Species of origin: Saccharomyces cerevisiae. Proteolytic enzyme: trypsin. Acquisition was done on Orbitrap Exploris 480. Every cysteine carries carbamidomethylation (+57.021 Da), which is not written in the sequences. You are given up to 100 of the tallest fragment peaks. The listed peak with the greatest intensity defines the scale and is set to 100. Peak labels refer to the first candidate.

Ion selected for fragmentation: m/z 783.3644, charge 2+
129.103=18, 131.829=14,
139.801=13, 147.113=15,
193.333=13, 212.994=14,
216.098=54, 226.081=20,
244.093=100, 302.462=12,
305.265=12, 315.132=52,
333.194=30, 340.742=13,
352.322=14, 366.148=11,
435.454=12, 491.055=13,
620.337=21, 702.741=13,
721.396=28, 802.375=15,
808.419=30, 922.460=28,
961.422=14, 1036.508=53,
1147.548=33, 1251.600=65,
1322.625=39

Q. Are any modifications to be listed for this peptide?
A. The answer is no.

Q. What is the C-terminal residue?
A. Lysine, i.e. K.

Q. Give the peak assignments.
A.
147.113 → y1 +K
333.194 → y2 +W
620.337 → y5 +SSL
721.396 → y6 +T
808.419 → y7 +S
922.460 → y8 +N
1036.508 → y9 +N
1251.600 → y11 +SQ
1322.625 → y12 +A
244.093 → b2 +NE
315.132 → b3 +A
129.103 → y1-18
1147.548 → y10-17
226.081 → b2-18
216.098 → a2

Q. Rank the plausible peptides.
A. NEASQNNSTSSLWK - 99%

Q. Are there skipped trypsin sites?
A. Zero missed sites.